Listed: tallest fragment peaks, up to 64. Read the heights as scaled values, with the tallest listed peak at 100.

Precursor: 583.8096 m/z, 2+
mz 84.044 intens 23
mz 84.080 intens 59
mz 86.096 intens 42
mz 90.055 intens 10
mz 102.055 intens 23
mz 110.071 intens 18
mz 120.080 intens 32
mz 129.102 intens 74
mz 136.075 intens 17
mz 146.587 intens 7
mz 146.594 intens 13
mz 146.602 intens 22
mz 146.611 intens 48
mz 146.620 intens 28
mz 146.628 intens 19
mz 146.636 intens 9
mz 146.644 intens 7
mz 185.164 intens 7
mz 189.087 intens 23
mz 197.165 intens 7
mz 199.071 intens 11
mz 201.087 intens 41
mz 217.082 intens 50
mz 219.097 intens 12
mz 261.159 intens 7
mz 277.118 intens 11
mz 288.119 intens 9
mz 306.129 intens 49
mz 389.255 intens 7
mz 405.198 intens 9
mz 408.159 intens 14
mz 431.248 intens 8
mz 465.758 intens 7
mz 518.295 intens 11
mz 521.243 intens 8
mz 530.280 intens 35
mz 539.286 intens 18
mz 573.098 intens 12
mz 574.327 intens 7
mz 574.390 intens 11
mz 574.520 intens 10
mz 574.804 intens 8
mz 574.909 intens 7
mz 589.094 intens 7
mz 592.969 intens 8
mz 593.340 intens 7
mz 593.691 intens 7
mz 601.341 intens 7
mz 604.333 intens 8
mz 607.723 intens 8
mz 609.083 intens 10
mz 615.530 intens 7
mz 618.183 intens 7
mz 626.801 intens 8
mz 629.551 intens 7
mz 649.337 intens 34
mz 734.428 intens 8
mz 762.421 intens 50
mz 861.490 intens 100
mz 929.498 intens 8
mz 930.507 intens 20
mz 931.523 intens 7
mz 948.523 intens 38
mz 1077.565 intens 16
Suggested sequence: KLFEMLVSEA
Probability correct: 0.99
Alternatives: none found
Modified residues: none
Calculated monoisotopic mass: 1165.6053 Da
Precursor mass error: -0.6 ppm
Explained intensity: 65%
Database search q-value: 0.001
Taxon: Homo sapiens
Measured neutral mass: 1165.605 Da
Assignments: 84.04 = Imm-E-H2O | 84.08 = Imm-K-NH3 | 86.10 = Imm-L/I | 90.06 = y1 | 102.06 = Imm-E | 120.08 = Imm-F | 189.09 = int(SE-CO) | 199.07 = int(SE-H2O) | 201.09 = y2-H2O | 217.08 = int(SE) | 219.10 = y2 | 261.16 = int(LF) | 277.12 = int(FE) | 288.12 = y3-H2O | 306.13 = y3 | 389.26 = b3 | 405.20 = y4 | 408.16 = int(FEM) | 431.25 = b7 2+ | 465.76 = b8-H2O 2+ | 518.30 = b4 | 521.24 = int(LFEM) | 530.28 = b9-H2O 2+ | 539.29 = b9 2+ | 574.80 = prec-H2O 2+ | 649.34 = b5 | 734.43 = a6 | 762.42 = b6 | 861.49 = b7 | 930.51 = b8-H2O | 948.52 = b8 | 1077.57 = b9

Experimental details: Sample origin: Homo sapiens. Sample conditions: run type: fraction series; strain: SK-N-MC expressing HLA-A*02:01; material: cells; health: Ewing sarcoma; treatment: interferon gamma; dose: 100 IU/mL; time: 24 h; extract: HLA class I peptides (bb7.2 immunoprecipitation); fraction: 10. Proteolytic digestion was not part of the sample preparation. Fragmentation: HCD; instrument: Orbitrap Fusion.